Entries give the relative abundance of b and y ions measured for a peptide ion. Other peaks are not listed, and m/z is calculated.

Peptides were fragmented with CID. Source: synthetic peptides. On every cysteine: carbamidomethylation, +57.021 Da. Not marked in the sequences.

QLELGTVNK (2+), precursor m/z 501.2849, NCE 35
147.113 / 1 [y1]
231.140 / 1 [y4++]
242.150 / 8 [b2]
259.650 / 2 [y5++]
261.156 / 11 [y2]
316.192 / 1 [y6++]
360.224 / 15 [y3]
371.193 / 7 [b3]
437.256 / 2 [y8++]
461.272 / 14 [y4]
484.277 / 81 [b4]
518.293 / 100 [y5]
541.298 / 1 [b5]
631.377 / 41 [y6]
642.346 / 1 [b6]
741.414 / 1 [b7]
760.420 / 28 [y7]
855.457 / 3 [b8]
873.504 / 2 [y8]

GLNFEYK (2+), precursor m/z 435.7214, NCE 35
147.113 / 2 [y1]
171.113 / 19 [b2]
285.156 / 6 [b3]
293.647 / 1 [y4++]
310.176 / 9 [y2]
350.669 / 10 [y5++]
407.211 / 4 [y6++]
439.219 / 1 [y3]
561.267 / 4 [b5]
586.287 / 20 [y4]
700.330 / 100 [y5]
724.330 / 5 [b6]
813.414 / 1 [y6]

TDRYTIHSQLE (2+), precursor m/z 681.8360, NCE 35
217.082 / 1 [b2]
261.145 / 7 [y2]
307.151 / 1 [y5++]
363.693 / 1 [y6++]
373.183 / 3 [b3]
389.203 / 3 [y3]
414.217 / 1 [y7++]
444.222 / 11 [b7++]
476.235 / 7 [y4]
487.738 / 11 [b8++]
495.748 / 1 [y8++]
536.246 / 7 [b4]
551.767 / 81 [b9++]
573.799 / 16 [y9++]
608.309 / 100 [b10++]
613.294 / 23 [y5]
631.312 / 1 [y10++]
637.294 / 7 [b5]
726.378 / 4 [y6]
750.378 / 27 [b6]
827.426 / 2 [y7]
887.437 / 41 [b7]
974.469 / 11 [b8]
990.489 / 1 [y8]
1102.528 / 3 [b9]
1146.590 / 1 [y9]
1215.612 / 1 [b10]

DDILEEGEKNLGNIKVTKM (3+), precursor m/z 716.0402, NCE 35
231.061 / 2 [b2]
278.153 / 3 [y2]
303.686 / 1 [y5++]
344.145 / 20 [b3]
360.228 / 2 [y6++]
379.201 / 4 [y3]
417.249 / 1 [y7++]
445.760 / 5 [y8++]
457.229 / 9 [b4]
478.269 / 6 [y4]
502.302 / 3 [y9++]
515.240 / 1 [b9++]
559.324 / 3 [y10++]
572.262 / 6 [b10++]
586.272 / 8 [b5]
606.364 / 18 [y5]
623.371 / 14 [y11++]
628.804 / 6 [b11++]
657.315 / 2 [b12++]
687.892 / 6 [y12++]
716.403 / 1 [y13++]
719.448 / 1 [y6]
770.878 / 20 [b14++]
772.336 / 18 [b7]
780.924 / 40 [y14++]
833.491 / 6 [y7]
845.446 / 69 [y15++]
884.460 / 16 [b16++]
890.513 / 22 [y8]
901.988 / 100 [y16++]
934.984 / 10 [b17++]
958.530 / 12 [y17++]
999.031 / 62 [b18++]
1003.597 / 5 [y9]
1029.474 / 3 [b9]
1117.640 / 2 [y10]
1143.516 / 7 [b10]
1245.735 / 1 [y11]
1256.600 / 3 [b11]
1313.622 / 2 [b12]
1427.665 / 2 [b13]
1431.799 / 1 [y13]
1540.749 / 1 [b14]
1668.844 / 1 [b15]

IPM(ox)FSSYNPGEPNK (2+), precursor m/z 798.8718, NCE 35
261.156 / 3 [y2]
358.180 / 36 [b3]
358.208 / 36 [y3]
378.188 / 1 [y7++]
487.251 / 10 [y4]
503.235 / 1 [y9++]
505.248 / 11 [b4]
544.273 / 4 [y5]
592.280 / 8 [b5]
620.286 / 1 [y11++]
641.325 / 57 [y6]
679.312 / 3 [b6]
693.803 / 5 [y12++]
742.330 / 100 [y13++]
755.368 / 28 [y7]
842.375 / 5 [b7]
918.432 / 18 [y8]
956.418 / 38 [b8]
1005.464 / 20 [y9]
1092.496 / 24 [y10]
1110.492 / 2 [b10]
1239.535 / 61 [b11]
1239.564 / 61 [y11]
1336.588 / 3 [b12]
1386.599 / 14 [y12]
1450.631 / 3 [b13]

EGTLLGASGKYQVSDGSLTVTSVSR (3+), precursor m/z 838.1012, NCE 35
262.151 / 8 [y2]
275.153 / 2 [y5++]
288.119 / 3 [b3]
324.687 / 2 [y6++]
361.219 / 12 [y3]
375.211 / 2 [y7++]
401.203 / 12 [b4]
448.251 / 39 [y4]
475.269 / 9 [y9++]
514.287 / 18 [b5]
539.282 / 10 [b11++]
549.299 / 54 [y5]
571.309 / 7 [b6]
603.312 / 13 [b12++]
604.810 / 17 [y12++]
642.346 / 15 [b7]
648.367 / 45 [y6]
652.846 / 17 [b13++]
654.344 / 31 [y13++]
696.362 / 18 [b14++]
718.373 / 13 [y14++]
729.378 / 23 [b8]
749.415 / 100 [y7]
753.875 / 37 [b15++]
782.386 / 22 [b16++]
799.905 / 30 [y15++]
862.499 / 35 [y8]
863.952 / 11 [y16++]
882.444 / 30 [b18++]
892.463 / 22 [y17++]
914.494 / 11 [b10]
932.968 / 33 [b19++]
949.531 / 16 [y9]
971.497 / 17 [y19++]
982.502 / 31 [b20++]
1000.008 / 55 [y20++]
1006.553 / 29 [y10]
1033.026 / 80 [b21++]
1056.550 / 18 [y21++]
1076.542 / 25 [b22++]
1077.557 / 9 [b11]
1113.092 / 6 [y22++]
1121.580 / 23 [y11]
1126.076 / 18 [b23++]
1163.616 / 7 [y23++]
1169.592 / 23 [b24++]
1205.616 / 14 [b12]
1208.612 / 25 [y12]
1304.684 / 11 [b13]
1307.680 / 8 [y13]
1391.717 / 4 [b14]
1435.739 / 1 [y14]
1506.743 / 2 [b15]
1598.802 / 1 [y15]
1650.797 / 2 [b17]

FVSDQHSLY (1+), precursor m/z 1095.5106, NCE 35
334.176 / 1 [b3]
382.197 / 1 [y3]
449.203 / 3 [b4]
519.256 / 13 [y4]
577.262 / 3 [b5]
647.315 / 5 [y5]
714.321 / 36 [b6]
762.342 / 3 [y6]
801.353 / 45 [b7]
849.374 / 13 [y7]
914.437 / 100 [b8]
948.442 / 1 [y8]

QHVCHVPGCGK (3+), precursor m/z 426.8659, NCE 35
147.113 / 1 [y1]
183.100 / 1 [b3++]
204.134 / 1 [y2]
211.097 / 1 [y4++]
259.623 / 5 [y5++]
263.116 / 1 [b4++]
266.125 / 1 [b2]
309.157 / 2 [y6++]
331.645 / 1 [b5++]
364.165 / 1 [y3]
365.193 / 1 [b3]
377.687 / 1 [y7++]
381.179 / 8 [b6++]
421.186 / 100 [y4]
457.702 / 2 [y8++]
458.216 / 1 [b8++]
507.236 / 3 [y9++]
518.239 / 17 [y5]
525.224 / 1 [b4]
538.232 / 1 [b9++]
566.742 / 1 [b10++]
617.308 / 1 [y6]
662.283 / 1 [b5]
754.366 / 1 [y7]
761.351 / 1 [b6]
1075.456 / 1 [b9]